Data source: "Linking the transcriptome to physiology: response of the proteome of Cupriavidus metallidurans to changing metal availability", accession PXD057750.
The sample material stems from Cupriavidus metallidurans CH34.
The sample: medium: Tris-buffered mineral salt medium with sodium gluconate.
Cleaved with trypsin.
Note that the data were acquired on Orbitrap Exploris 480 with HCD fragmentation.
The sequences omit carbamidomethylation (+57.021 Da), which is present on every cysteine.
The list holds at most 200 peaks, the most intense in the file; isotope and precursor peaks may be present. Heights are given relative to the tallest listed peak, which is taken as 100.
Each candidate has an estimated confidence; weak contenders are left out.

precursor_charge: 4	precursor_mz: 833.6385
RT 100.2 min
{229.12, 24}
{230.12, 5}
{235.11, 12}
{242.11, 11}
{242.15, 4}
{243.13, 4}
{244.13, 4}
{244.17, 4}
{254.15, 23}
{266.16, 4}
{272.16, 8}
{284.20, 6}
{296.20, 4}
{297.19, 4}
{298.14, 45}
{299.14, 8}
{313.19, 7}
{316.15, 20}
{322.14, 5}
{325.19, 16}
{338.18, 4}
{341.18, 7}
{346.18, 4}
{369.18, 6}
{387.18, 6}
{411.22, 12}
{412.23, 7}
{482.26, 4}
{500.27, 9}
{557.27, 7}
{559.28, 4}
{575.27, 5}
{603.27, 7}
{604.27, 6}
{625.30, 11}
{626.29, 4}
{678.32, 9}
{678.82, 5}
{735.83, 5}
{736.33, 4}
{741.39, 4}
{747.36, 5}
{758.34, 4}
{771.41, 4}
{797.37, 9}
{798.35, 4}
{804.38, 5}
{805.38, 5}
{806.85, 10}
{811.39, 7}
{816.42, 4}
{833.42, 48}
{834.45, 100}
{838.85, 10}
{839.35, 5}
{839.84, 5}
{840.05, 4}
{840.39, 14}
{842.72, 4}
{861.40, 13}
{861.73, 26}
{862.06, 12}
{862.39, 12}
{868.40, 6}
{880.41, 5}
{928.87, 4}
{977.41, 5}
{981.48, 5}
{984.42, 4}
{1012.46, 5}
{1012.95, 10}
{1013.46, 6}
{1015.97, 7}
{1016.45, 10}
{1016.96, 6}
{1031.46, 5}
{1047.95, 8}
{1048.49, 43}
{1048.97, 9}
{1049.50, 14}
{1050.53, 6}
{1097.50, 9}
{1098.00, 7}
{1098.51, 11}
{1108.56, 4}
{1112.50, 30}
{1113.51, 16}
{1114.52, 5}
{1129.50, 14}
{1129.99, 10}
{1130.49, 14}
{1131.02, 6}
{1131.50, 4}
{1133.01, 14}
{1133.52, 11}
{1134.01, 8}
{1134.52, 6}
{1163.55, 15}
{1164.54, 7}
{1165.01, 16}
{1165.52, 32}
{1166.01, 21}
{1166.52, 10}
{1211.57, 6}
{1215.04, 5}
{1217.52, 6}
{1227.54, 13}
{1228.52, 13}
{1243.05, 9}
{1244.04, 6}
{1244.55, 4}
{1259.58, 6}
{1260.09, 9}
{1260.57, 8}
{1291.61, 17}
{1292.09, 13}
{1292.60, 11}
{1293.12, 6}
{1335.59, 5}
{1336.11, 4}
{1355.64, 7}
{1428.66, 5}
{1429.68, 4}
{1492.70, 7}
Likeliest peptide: DLSLAYSPGVAYACEEIHKDPAM[Oxidation]AAEYTSR
Est. probability: 90%
Chemical formula: C144H219N37O50S2; Matched intensity: 41%; Bonds covered: 14 of 29; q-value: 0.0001; Source protein: NADP-dependent fused malic enzyme oxidoreductase phosphotransacetylase (maeB, Q1LQ12); Protein positions: 50-79
Assigned peaks: b(3)-H2O at 298.14 | y(20)²⁺ isotope at 1165.52 | y(10) at 1112.50 | y(23)³⁺ isotope at 861.73 | b(2) at 229.12 | int. PGV at 254.15 | b(3) at 316.15 | y(23)²⁺ at 1291.61 | int. PGVA at 325.19 | y(20)²⁺ at 1165.01 | y(10) isotope at 1113.51 | y(19)²⁺ at 1129.50 | y(23)³⁺ at 861.40 | y(11) at 1227.54 | y(23)³⁺ 3rd isotope at 862.39 | b(4)-H2O at 411.22 | y(23)³⁺ 2nd isotope at 862.06 | int. SPG at 242.11 | y(19)-CH4SO²⁺ 2nd isotope at 1098.51 | y(22)²⁺ at 1243.05 | y(7) at 797.37 | b(5) at 500.27 | b(23)-NH3²⁺ isotope at 1260.09 | y(12)²⁺ at 678.32 | y(19)-CH4SO²⁺ at 1097.50 | y(18)²⁺ at 1047.95 | b(3)-H2O isotope at 299.14 | int. SLA at 272.16 | y(13) at 1492.70 | y(19)-CH4SO²⁺ isotope at 1098.00 | int. KDP at 341.18 | y(12) at 1355.64 | b(4)-H2O isotope at 412.23 | y(18)-CH4SO²⁺ at 1015.97 | b(23)-NH3²⁺ at 1259.58 | y(10) 2nd isotope at 1114.52 | y(12)²⁺ isotope at 678.82 | y(17)²⁺ at 1012.46 | int. AYS at 322.14 | y(3)-NH3 at 346.18 | b(5)-H2O at 482.26